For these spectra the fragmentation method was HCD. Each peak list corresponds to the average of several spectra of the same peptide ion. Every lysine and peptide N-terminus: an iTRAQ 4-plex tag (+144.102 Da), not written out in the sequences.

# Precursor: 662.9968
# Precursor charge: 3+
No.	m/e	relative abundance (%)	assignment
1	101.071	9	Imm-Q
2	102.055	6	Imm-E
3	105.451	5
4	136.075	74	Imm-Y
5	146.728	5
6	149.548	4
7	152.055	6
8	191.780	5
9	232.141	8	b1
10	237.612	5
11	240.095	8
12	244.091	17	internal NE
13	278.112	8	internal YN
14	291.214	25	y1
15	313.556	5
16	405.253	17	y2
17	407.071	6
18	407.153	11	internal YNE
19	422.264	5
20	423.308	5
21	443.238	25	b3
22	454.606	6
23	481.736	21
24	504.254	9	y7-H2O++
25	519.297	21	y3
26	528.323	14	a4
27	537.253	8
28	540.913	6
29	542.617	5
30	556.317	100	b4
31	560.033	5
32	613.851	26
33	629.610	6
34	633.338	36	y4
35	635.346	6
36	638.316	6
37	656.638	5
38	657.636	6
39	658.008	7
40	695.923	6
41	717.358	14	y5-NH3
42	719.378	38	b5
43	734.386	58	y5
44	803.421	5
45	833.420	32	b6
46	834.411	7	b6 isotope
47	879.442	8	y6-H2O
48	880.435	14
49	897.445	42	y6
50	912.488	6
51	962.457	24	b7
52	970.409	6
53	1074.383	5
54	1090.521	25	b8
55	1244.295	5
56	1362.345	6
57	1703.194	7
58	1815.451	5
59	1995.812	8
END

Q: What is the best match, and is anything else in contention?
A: SPNIYNEQYTNNNK, 99%